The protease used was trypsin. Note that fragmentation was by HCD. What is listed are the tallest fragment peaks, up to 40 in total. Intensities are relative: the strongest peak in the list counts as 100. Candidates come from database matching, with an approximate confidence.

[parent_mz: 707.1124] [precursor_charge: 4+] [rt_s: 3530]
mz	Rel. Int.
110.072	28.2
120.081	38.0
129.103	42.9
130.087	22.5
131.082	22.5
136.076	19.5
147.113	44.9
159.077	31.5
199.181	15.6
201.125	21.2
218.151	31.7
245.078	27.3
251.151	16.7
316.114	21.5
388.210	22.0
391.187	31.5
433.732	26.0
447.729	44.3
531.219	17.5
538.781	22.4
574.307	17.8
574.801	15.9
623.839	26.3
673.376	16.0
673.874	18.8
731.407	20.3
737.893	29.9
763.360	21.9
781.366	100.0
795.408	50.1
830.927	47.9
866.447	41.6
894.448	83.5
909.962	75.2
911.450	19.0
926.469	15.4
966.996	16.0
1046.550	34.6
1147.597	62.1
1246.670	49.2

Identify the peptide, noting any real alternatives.
IHHYTEIISAADEVVTSIDRDELAK - 0.99

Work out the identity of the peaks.
110.072 imm(H); 129.103 y1-H2O; 130.087 y1-NH3; 131.082 internal SA-CO; 136.076 imm(Y); 147.113 y1; 159.077 internal SA; 201.125 y2-NH3; 218.151 y2; 245.078 internal DE; 251.151 b2; 316.114 internal ADE; 388.210 b3; 391.187 b6^2; 447.729 b7^2; 531.219 internal HYTE; 538.781 b9-H2O^2; 574.307 y10^2; 623.839 y11^2; 673.376 y12^2; 673.874 y12^2 isotope; 731.407 y6; 737.893 y13^2; 763.360 b6-H2O; 781.366 b6; 795.408 y14^2; 830.927 y15^2; 866.447 y16^2; 894.448 b7; 909.962 y17^2; 1046.550 y9; 1147.597 y10; 1246.670 y11

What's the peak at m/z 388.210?
The peak at m/z 388.210 belongs to b3, i.e. the first 3 residues (IHH), charge 1+.

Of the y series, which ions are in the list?
y1, y2, y6, y9, y10, y11, y12, y13, y14, y15, y16 and y17.

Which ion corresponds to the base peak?
At m/z 781.366: b6, corresponding to the first 6 residues (IHHYTE), charge 1+.

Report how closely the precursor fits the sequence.
Calculation gives m/z 707.1134, hence an error of -1.3 ppm.